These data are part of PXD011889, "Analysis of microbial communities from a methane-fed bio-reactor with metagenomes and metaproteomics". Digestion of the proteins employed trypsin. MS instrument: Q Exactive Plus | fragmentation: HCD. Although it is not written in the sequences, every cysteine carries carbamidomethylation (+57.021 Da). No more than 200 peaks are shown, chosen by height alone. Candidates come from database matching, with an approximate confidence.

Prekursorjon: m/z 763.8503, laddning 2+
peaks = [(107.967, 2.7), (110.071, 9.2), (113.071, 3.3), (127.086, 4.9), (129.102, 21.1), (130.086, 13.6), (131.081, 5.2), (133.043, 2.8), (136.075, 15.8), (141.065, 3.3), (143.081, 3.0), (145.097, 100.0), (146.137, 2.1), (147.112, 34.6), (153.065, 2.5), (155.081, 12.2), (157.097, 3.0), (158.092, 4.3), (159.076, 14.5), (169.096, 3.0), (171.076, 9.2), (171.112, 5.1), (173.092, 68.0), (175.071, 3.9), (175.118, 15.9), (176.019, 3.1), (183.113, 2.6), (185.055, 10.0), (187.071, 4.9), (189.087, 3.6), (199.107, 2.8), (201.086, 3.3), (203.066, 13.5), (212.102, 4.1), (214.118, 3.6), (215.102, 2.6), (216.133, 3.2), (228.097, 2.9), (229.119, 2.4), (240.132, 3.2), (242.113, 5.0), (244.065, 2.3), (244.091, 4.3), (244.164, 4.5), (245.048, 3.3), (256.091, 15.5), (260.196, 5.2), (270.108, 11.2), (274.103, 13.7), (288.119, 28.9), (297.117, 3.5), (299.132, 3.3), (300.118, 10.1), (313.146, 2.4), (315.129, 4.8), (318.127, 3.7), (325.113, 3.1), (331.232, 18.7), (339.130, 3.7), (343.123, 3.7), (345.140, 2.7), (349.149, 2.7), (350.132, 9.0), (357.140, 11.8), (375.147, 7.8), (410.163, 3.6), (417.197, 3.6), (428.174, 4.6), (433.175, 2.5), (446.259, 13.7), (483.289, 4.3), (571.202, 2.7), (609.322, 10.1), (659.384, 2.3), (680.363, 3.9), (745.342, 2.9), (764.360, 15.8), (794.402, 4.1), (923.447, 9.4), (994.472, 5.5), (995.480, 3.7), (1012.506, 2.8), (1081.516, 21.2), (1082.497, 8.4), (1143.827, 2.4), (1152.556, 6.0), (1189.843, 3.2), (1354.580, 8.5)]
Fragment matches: 147.112 (y1), 260.196 (y2), 331.232 (y3), 446.259 (y4), 609.322 (y5), 680.363 (y6), 794.402 (y7), 923.447 (y8), 994.472 (y9), 1081.516 (y10), 1152.556 (y11), 173.092 (b2), 288.119 (b3), 375.147 (b4), 129.102 (y1-H2O), 130.086 (y1-NH3), 155.081 (b2-H2O), 270.108 (b3-H2O), 357.140 (b4-H2O), 428.174 (b5-H2O), 145.097 (a2), 131.081 (SA-CO internal), 141.065 (SA-H2O internal), 159.076 (SA internal), 175.071 (DS-CO internal), 185.055 (DS-H2O internal), 187.071 (AD internal), 201.086 (AE internal), 203.066 (DS internal), 244.091 (EN internal), 256.091 (ADS-H2O internal), 274.103 (ADS internal), 297.117 (AEN-H2O internal), 315.129 (AEN internal), 345.140 (ADSA internal), 349.149 (NAY internal), 350.132 (AYD internal), 136.075 (imm(Y)), 995.480 (y9 M+1)
Top hit: TADSASAENAYDALK
Confidence in the match: 99%
Mods: none | Theoretical neutral mass: 1525.6896 Da | Error: -2.3 ppm | Matched intensity: 72% | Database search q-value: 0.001 | Protein match: Chaperone protein ClpB (clpB, A0ABX6ENM8) | Protein positions: 150-164 | Neutral mass: 1525.686 Da